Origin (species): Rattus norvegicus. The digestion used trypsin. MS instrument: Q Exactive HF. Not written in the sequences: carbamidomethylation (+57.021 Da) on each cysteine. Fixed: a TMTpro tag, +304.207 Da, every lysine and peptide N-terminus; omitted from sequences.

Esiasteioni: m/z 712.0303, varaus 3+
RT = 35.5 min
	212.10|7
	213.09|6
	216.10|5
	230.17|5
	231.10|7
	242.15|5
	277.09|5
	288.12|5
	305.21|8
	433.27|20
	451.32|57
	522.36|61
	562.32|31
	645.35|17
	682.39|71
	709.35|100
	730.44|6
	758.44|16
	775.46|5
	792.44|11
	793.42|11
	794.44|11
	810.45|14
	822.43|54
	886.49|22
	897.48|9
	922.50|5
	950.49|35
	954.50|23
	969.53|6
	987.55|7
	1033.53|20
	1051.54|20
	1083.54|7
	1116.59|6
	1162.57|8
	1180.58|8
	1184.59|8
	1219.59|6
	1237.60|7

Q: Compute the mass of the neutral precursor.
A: From (m/z − 1.00728) × 3 we get 2133.069 Da.

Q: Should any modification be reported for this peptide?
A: Yes. Mods: oxidation on M3.

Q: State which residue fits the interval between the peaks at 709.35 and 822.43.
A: The difference is 113.08, which corresponds to leucine or isoleucine (L/I), residue mass 113.08.

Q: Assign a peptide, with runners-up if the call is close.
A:
- QEM[+15.9949]LQTEGSQCAK	very high, 99%

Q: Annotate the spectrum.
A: y1 at 451.32; y2 at 522.36; y3 at 682.39; y4 at 810.45; y5 at 897.48; y6 at 954.50; y7 at 1083.54; y8 at 1184.59; b1 at 433.27; b2 at 562.32; b3 at 709.35; b4 at 822.43; b5 at 950.49; b6 at 1051.54; b7 at 1180.58; b8 at 1237.60; y4-H2O at 792.44; y4-NH3 at 793.42; b3-CH4SO at 645.35; b4-CH4SO at 758.44; b5-CH4SO at 886.49; b6-CH4SO at 987.55; b6-H2O at 1033.53; b7-CH4SO at 1116.59; b7-H2O at 1162.57; b8-H2O at 1219.59; a4 at 794.44; a5 at 922.50; int(TE-H2O) at 213.09; int(SQ) at 216.10; int(TE) at 231.10; int(LQ) at 242.15; int(EM[+15.9949]) at 277.09; int(TEG) at 288.12; whole tag at 305.21